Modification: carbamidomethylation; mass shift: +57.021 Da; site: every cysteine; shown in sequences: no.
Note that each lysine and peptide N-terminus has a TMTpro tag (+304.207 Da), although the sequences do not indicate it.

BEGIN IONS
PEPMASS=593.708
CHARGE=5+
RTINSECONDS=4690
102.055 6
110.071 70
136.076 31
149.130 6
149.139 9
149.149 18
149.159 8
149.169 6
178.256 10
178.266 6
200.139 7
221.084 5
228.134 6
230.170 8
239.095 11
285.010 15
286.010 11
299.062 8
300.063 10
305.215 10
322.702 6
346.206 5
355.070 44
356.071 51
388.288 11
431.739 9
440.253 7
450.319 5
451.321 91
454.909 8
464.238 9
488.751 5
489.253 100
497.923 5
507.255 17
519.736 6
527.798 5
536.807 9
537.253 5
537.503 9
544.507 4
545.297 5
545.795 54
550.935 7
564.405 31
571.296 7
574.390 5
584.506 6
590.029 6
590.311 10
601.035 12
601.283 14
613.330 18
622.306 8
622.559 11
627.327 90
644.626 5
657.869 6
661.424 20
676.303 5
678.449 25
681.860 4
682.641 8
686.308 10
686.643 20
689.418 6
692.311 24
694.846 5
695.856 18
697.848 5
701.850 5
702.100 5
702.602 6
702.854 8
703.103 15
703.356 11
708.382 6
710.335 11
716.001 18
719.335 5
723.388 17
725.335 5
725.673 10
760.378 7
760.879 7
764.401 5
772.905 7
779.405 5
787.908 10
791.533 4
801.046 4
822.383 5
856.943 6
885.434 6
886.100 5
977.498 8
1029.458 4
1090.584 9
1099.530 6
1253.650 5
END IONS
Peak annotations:
451.321  y1
564.405  y2
678.449  y3
791.533  y4
657.869  y9²⁺
723.388  y10²⁺
787.908  y11²⁺
571.296  y12³⁺
346.206  b3²⁺
431.739  b5²⁺
977.498  b6
489.253  b6²⁺
1090.584  b7
545.795  b7²⁺
1253.650  b8
627.327  b8²⁺
695.856  b9²⁺
464.238  b9³⁺
760.378  b10²⁺
507.255  b10³⁺
550.935  b11³⁺
692.311  b15³⁺
725.335  b16³⁺
801.046  b18³⁺
661.424  y3-NH3
1029.458  b15-NH3²⁺
200.139  internal-IN-CO
228.134  internal-IN
102.055  Imm-E
110.071  Imm-H
136.076  Imm-Y
305.215  cleaved tag
725.673  b16³⁺ isotope
760.879  b10²⁺ isotope
What it could be:
1. TREGNDLYHEMIESGVINLK plus a calcium ion in place of two protons (+37.947 Da), site not determined, probable
Source protein: ATP synthase F(1) complex catalytic subunit beta, mitochondrial (Atp5f1b, P56480); Position in protein: 240-259; Observed mass: 2963.504 Da

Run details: Sample origin: Mus musculus. The sample: material: heart. Protease: trypsin. Instrument: Orbitrap Fusion Lumos; fragmentation: HCD.